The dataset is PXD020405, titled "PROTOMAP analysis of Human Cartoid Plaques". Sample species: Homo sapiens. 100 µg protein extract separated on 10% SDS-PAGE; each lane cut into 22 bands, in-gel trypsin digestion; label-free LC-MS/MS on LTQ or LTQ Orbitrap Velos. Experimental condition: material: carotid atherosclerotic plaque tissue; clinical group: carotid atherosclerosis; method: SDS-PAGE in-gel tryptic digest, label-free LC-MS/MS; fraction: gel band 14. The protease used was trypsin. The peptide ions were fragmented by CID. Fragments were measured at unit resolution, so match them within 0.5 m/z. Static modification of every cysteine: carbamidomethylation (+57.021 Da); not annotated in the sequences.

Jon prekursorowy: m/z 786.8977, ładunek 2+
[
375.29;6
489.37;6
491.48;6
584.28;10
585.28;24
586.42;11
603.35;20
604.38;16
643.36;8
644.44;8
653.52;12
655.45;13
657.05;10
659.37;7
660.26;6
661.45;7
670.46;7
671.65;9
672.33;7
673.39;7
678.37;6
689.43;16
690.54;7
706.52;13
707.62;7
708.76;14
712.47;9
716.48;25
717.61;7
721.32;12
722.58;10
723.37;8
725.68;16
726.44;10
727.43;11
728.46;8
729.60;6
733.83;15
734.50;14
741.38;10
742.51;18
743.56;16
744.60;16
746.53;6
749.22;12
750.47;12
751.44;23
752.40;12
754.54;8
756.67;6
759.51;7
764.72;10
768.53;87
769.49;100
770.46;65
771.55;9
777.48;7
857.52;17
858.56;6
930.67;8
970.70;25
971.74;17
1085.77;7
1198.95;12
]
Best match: EISPDTTLLDLQNN - uncertain
Annotated peaks: 375.29 is y3, 603.35 is y5, 643.36 is b6, 716.48 is y6, 717.61 is y6 isotope, 744.60 is b7, 857.52 is b8, 858.56 is b8 isotope, 930.67 is y8, 970.70 is b9, 971.74 is b9 isotope, 1085.77 is b10, 1198.95 is b11